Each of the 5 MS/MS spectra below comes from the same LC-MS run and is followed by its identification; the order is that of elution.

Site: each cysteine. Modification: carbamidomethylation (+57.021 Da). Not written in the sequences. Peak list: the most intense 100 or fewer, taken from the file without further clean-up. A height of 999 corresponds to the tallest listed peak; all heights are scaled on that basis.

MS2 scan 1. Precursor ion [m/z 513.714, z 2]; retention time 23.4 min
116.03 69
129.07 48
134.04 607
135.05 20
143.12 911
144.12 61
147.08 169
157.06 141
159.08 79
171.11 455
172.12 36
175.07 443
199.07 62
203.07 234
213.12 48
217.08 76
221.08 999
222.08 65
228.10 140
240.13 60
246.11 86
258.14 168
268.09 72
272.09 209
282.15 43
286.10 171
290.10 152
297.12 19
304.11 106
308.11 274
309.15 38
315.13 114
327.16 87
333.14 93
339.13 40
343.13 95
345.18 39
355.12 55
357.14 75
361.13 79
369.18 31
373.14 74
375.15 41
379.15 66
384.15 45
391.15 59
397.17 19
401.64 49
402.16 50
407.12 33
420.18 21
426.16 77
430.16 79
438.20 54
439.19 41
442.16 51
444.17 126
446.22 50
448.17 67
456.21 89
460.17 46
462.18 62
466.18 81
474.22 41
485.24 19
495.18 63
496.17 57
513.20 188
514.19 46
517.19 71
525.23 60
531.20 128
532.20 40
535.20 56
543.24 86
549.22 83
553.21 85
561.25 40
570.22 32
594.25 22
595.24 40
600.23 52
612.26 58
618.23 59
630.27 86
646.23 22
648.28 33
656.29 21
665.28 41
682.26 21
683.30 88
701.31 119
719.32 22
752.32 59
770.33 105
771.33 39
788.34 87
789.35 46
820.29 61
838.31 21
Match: GLSSESSASSD, probability 0.99
Matched intensity: 69%
Protein: Mucin-20 (MUC20, Q8N307)
Neutral mass: 1025.413 Da
Order not fixed by the main ion series: G1-L2
Peak assignments:
y1-H2O+ 116.03
y1+ 134.04
y1+ isotope 135.05
a2+ 143.12
a2+ isotope 144.12
internal-SS-CO 147.08
internal-SS-H2O 157.06
internal-SA 159.08
b2+ 171.11
b2+ isotope 172.12
internal-SS 175.07
internal-SE-H2O 199.07
y2-H2O+ 203.07
internal-SE 217.08
y2+ 221.08
y2+ isotope 222.08
internal-SSA-H2O 228.10
b3-H2O+ 240.13
internal-SSA 246.11
b3+ 258.14
internal-SSE-H2O 286.10
y3-H2O+ 290.10
internal-SSE 304.11
y3+ 308.11
b4-H2O+ 327.16
internal-SSAS 333.14
b4+ 345.18
y4-H2O+ 361.13
internal-ESSA 375.15
y4+ 379.15
internal-SSES 391.15
a5+ 446.22
y5-H2O+ 448.17
b5-H2O+ 456.21
y5+ 466.18
b5+ 474.22
y6-H2O+ 535.20
b6-H2O+ 543.24
y6+ 553.21
b6+ 561.25
b7-H2O+ 630.27
b7+ 648.28
b8-H2O+ 701.31
b8+ 719.32
b9-H2O+ 788.34
b9-H2O+ isotope 789.35
y9-H2O+ 838.31

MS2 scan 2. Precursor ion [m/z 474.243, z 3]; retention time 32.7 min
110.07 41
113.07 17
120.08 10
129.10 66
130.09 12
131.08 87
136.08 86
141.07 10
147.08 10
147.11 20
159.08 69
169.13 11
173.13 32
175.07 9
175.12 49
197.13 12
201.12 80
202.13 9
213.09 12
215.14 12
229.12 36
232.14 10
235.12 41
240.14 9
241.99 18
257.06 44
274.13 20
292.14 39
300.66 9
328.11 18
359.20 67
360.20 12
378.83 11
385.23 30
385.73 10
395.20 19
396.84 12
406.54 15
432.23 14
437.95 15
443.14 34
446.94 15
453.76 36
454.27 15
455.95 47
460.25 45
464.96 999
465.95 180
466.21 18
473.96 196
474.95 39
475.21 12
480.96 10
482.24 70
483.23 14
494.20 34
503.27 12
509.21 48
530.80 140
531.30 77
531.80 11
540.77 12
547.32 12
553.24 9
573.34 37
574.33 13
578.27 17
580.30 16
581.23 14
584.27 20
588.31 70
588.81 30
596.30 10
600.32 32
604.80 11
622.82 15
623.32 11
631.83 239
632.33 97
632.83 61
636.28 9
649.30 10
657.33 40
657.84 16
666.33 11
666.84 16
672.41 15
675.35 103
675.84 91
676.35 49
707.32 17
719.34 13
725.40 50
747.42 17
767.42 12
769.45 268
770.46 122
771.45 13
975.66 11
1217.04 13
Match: ASSDGPHPVITPSR, probability 0.99
Matched intensity: 42%
Protein: Mucin-20 (MUC20, Q8N307)
Neutral mass: 1419.707 Da
Order not fixed by the main ion series: G5-P6, P12-S13
Peak assignments:
immonium H 110.07
a2+ 131.08
b2-H2O+ 141.07
b2+ 159.08
y1+ 175.12
internal-GPH 292.14
y3+ 359.20
y3+ isotope 360.20
y7++ 385.23
y7++ isotope 385.73
y8++ 453.76
y8++ isotope 454.27
y4+ 460.25
y10++ 530.80
y10++ isotope 531.30
y10++ 2nd isotope 531.80
y5+ 573.34
y5+ isotope 574.33
y11++ 588.31
y11++ isotope 588.81
y12-H2O++ 622.82
y12-H2O++ isotope 623.32
y12++ 631.83
y12++ isotope 632.33
y12++ 2nd isotope 632.83
y13-H2O++ 666.33
y13-NH3++ 666.84
y6+ 672.41
y13++ 675.35
y13++ isotope 675.84
y13++ 2nd isotope 676.35
y7+ 769.45
y7+ isotope 770.46

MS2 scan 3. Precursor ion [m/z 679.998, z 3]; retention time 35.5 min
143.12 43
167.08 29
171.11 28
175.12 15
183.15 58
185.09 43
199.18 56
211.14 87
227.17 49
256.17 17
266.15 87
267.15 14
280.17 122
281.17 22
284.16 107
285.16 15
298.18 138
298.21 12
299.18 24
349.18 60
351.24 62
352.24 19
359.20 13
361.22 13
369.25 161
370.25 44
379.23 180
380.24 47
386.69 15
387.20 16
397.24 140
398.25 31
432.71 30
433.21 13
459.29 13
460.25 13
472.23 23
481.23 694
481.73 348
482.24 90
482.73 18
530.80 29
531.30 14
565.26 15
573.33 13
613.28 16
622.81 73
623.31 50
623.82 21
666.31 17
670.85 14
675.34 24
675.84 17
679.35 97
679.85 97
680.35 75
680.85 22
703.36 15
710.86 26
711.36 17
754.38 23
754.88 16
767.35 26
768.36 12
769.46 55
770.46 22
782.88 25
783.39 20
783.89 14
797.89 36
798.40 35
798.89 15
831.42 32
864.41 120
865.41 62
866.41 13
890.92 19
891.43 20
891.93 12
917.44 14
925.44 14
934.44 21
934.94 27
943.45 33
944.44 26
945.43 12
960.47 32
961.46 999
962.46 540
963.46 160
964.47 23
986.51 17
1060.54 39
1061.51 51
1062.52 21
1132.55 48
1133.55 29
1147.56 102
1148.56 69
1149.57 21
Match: RASESSASSDGPHPVITPSR, probability 0.90
Matched intensity: 6%
Protein: Mucin-20 (MUC20, Q8N307)
Neutral mass: 2036.972 Da
Order not fixed by the main ion series: R1-E4, S8-D10, G11-H13, P14-V15, P18-S19
Peak assignments:
y1+ 175.12
y3+ 359.20
y4+ 460.25
y10++ 530.80
y10++ isotope 531.30
y5+ 573.33
y13++ 675.34
y13++ isotope 675.84
y14++ 710.86
y14++ isotope 711.36
y15++ 754.38
y15++ isotope 754.88
y7+ 769.46
y7+ isotope 770.46
y16++ 797.89
y16++ isotope 798.40

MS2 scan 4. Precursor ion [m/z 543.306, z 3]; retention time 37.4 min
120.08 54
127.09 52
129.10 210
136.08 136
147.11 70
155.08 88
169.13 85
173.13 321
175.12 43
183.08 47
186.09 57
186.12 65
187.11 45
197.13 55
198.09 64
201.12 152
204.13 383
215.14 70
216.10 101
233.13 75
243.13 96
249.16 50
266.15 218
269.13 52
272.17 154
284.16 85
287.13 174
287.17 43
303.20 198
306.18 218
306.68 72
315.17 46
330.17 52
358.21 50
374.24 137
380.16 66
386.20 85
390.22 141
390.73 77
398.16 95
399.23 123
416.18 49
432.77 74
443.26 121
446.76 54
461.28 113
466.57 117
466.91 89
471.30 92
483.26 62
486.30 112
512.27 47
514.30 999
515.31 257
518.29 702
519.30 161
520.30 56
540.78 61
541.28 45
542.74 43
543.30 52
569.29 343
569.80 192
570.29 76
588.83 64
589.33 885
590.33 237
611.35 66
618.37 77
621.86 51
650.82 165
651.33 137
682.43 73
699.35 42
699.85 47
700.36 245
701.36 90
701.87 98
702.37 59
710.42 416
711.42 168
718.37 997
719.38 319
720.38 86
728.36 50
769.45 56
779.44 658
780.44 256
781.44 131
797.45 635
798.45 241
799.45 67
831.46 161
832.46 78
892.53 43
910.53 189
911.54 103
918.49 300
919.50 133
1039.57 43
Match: KVSGAAPVSIEAGSAVGK, probability 0.99
Matched intensity: 77%
Protein: Mucin-20 (MUC20, Q8N307)
Neutral mass: 1626.896 Da
Order not fixed by the main ion series: K1-A5
Peak assignments:
y1-H2O+ 129.10
y1+ 147.11
internal-PV-CO 169.13
internal-SI-CO 173.13
y2-H2O+ 186.12
y2-NH3+ 187.11
internal-PV 197.13
internal-SGA-H2O 198.09
internal-SI 201.12
y2+ 204.13
internal-IE-CO 215.14
internal-SGA 216.10
internal-IE 243.13
internal-PVS-H2O 266.15
internal-PVS 284.16
internal-SGAA 287.13
y3+ 303.20
b7++ 306.18
b7++ isotope 306.68
internal-VSGA 315.17
internal-SIE 330.17
y4+ 374.24
b9-H2O++ 390.22
b9-H2O++ isotope 390.73
b9++ 399.23
b5+ 443.26
b10-H2O++ 446.76
y5+ 461.28
a6+ 486.30
b6+ 514.30
b6+ isotope 515.31
y6+ 518.29
y6+ isotope 519.30
y6+ 2nd isotope 520.30
y7+ 589.33
y7+ isotope 590.33
b7+ 611.35
y8-H2O+ 700.36
b8+ 710.42
b8+ isotope 711.42
y8+ 718.37
y8+ isotope 719.38
y8+ 2nd isotope 720.38
a9+ 769.45
b9-H2O+ 779.44
b9-H2O+ isotope 780.44
b9+ 797.45
b9+ isotope 798.45
b9+ 2nd isotope 799.45
y9+ 831.46
y9+ isotope 832.46
b10-H2O+ 892.53
b10+ 910.53
b10+ isotope 911.54
y10+ 918.49
y10+ isotope 919.50
b11+ 1039.57

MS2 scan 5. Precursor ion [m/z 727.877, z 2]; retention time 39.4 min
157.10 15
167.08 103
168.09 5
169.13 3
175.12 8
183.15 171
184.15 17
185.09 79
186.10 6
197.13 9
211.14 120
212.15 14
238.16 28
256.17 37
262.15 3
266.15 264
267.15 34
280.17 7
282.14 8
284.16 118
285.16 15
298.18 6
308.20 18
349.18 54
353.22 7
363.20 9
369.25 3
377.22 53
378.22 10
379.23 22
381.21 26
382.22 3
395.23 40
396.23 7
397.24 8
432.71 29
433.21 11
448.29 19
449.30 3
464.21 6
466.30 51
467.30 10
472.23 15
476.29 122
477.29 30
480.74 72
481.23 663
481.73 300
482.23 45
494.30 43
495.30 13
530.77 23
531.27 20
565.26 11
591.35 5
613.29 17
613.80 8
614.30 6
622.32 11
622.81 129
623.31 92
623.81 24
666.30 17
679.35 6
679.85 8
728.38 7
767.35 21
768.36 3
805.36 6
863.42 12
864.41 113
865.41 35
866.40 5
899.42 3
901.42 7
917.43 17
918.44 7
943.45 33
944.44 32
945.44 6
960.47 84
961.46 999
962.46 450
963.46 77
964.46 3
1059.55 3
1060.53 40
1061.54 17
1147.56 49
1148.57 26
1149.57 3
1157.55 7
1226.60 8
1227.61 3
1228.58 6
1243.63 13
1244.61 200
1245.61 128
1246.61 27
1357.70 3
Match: PLPSVPPTTTN(deam)SSR, probability 0.99
Matched intensity: 93%
Protein: Mucin-20 (MUC20, Q8N307)
Neutral mass: 1453.739 Da
Order not fixed by the main ion series: none
Peak assignments:
internal-PS-CO 157.10
internal-PS-H2O 167.08
internal-PS-H2O isotope 168.09
internal-VP-CO 169.13
y1+ 175.12
a2+ 183.15
a2+ isotope 184.15
internal-PS 185.09
internal-PS isotope 186.10
internal-VP 197.13
b2+ 211.14
b2+ isotope 212.15
y2+ 262.15
internal-PSV-H2O 266.15
internal-PSV-H2O isotope 267.15
internal-LPS-H2O 280.17
internal-PSV 284.16
internal-PSV isotope 285.16
internal-LPS 298.18
b3+ 308.20
y3+ 349.18
b4-H2O+ 377.22
b4-H2O+ isotope 378.22
internal-PSVP 381.21
internal-PSVP isotope 382.22
b4+ 395.23
b4+ isotope 396.23
internal-LPSV 397.24
y8++ 432.71
y8++ isotope 433.21
y4+ 464.21
a5+ 466.30
a5+ isotope 467.30
y9-H2O++ 472.23
b5-H2O+ 476.29
b5-H2O+ isotope 477.29
y9++ 481.23
y9++ isotope 481.73
y9++ 2nd isotope 482.23
b5+ 494.30
b5+ isotope 495.30
y10++ 530.77
y10++ isotope 531.27
y5+ 565.26
b6+ 591.35
internal-PPTTTN(deam) 613.29
y12-H2O++ 613.80
y12-H2O++ isotope 614.30
y12++ 622.81
y12++ isotope 623.31
y12++ 2nd isotope 623.81
y6+ 666.30
y13++ 679.35
y13++ isotope 679.85
y7+ 767.35
y7+ isotope 768.36
y8+ 864.41
y8+ isotope 865.41
y9-H2O+ 943.45
y9-NH3+ 944.44
y9-NH3+ isotope 945.44
y9+ 961.46
y9+ isotope 962.46
y9+ 2nd isotope 963.46
y9+ 3rd isotope 964.46
y10+ 1060.53
y10+ isotope 1061.54
y11+ 1147.56
y11+ isotope 1148.57
y11+ 2nd isotope 1149.57
y12-H2O+ 1226.60
y12-H2O+ isotope 1227.61
y12+ 1244.61
y12+ isotope 1245.61
y12+ 2nd isotope 1246.61
y13+ 1357.70

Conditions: This one is from Homo sapiens. Ion dissociation was performed by HCD.